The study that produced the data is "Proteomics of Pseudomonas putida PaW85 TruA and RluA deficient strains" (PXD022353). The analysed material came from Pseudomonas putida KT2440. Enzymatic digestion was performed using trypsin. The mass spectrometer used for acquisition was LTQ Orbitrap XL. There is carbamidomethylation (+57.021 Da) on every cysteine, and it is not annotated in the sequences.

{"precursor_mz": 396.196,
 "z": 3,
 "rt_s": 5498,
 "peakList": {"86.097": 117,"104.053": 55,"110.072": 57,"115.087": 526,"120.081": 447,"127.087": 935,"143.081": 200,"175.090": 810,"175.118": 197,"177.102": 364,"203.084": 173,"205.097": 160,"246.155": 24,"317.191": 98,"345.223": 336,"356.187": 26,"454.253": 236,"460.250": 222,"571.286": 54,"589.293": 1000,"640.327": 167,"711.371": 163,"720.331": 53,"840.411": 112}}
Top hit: AAGFEAWHAAR, 0.99
PTMs: none; Elemental formula: C54H75N17O14; Explained intensity: 34%; Cleavages seen: 8 of 10; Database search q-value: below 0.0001; Species: Pseudomonas putida; Measured neutral mass: 1185.566 Da; Residues the ladder does not order: G3-F4
Explained peaks: 115.087 a(2)+, 120.081 imm(F), 454.253 y(4)+, 143.081 b(2)+, 175.118 y(1)+, 640.327 y(5)+, 711.371 y(6)+, 840.411 y(7)+, 317.191 y(3)+, 110.072 imm(H), 356.187 y(6)++, 246.155 y(2)+